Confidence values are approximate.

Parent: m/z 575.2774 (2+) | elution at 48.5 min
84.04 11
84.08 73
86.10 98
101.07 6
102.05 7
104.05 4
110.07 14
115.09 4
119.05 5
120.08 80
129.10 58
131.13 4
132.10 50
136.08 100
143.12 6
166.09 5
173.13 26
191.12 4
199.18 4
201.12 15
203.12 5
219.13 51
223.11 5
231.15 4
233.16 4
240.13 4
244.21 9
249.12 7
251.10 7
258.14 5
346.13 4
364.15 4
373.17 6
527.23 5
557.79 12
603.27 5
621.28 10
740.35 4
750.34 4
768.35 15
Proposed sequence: KEDTFFYSL
Probability: 99%
PTMs: none
Chemical formula: C55H76N10O17
Precursor error: +1.1 ppm
Intensity explained: 75%
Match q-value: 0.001
Source protein: Metastasis-associated protein MTA3 (MTA3, Q9BTC8)
Residues: 126-134
Protein's organism: Homo sapiens
Interpreted peaks:
| m/z | ion |
|---|---|
| 136.08 | Y immonium |
| 86.10 | L/I immonium |
| 120.08 | F immonium |
| 84.08 | K-NH3 immonium |
| 219.13 | y2 |
| 132.10 | y1 |
| 201.12 | y2-H2O |
| 768.35 | b6 |
| 84.04 | E-H2O immonium |
| 621.28 | b5 |
| 102.05 | E immonium |
| 251.10 | internal YS |
| 249.12 | internal TF |
| 373.17 | b3 |
| 223.11 | internal YS-CO |
| 603.27 | b5-H2O |
| 258.14 | b2 |
| 364.15 | internal DTF |
| 750.34 | b6-H2O |
| 240.13 | b2-H2O |

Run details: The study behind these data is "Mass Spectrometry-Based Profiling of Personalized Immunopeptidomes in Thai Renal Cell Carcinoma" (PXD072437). This one is from Homo sapiens. Conditions of this sample: material: kidney tumour tissue; clinical group: renal cell carcinoma; extract: HLA class I immunopeptides (W6/32 immunoprecipitation); fraction: 7. Undigested sample; no protease applied. Acquired on Q Exactive HF.